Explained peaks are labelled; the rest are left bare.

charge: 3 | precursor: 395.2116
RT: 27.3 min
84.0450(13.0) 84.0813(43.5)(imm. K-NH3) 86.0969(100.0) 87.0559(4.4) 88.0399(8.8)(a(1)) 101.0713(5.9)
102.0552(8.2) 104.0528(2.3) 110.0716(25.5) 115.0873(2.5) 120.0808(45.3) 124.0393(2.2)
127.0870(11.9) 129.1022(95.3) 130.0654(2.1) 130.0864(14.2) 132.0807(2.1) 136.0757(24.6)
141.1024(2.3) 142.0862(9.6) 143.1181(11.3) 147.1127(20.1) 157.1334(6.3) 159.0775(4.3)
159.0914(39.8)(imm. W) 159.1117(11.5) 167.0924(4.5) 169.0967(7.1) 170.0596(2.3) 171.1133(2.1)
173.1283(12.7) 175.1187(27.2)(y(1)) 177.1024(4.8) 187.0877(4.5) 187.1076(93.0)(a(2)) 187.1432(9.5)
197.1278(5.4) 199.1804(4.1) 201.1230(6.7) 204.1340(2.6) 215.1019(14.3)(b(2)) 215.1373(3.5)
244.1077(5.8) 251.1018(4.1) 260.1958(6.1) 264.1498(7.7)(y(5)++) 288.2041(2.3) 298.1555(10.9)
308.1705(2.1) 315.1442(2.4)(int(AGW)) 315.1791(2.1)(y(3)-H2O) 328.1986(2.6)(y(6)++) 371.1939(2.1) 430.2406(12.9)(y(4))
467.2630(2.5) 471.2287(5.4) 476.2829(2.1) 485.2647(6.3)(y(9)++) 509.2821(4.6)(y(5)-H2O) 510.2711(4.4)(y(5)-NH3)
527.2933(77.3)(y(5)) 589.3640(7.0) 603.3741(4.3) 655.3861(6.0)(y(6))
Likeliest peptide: DVAGWKPPASR
How sure: 99%
Modified residues: none; Calculated mass: 1182.6146 Da; Precursor mass error: -1.3 ppm; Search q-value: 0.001; Taxon: Phaeodactylum tricornutum; Residues the ladder does not order: D1-V2, A3-W5, P8-S10

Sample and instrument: The sample originates from Phaeodactylum tricornutum. Conditions of this sample: material: cells. Proteolytic enzyme: trypsin. Acquired on Q Exactive Plus.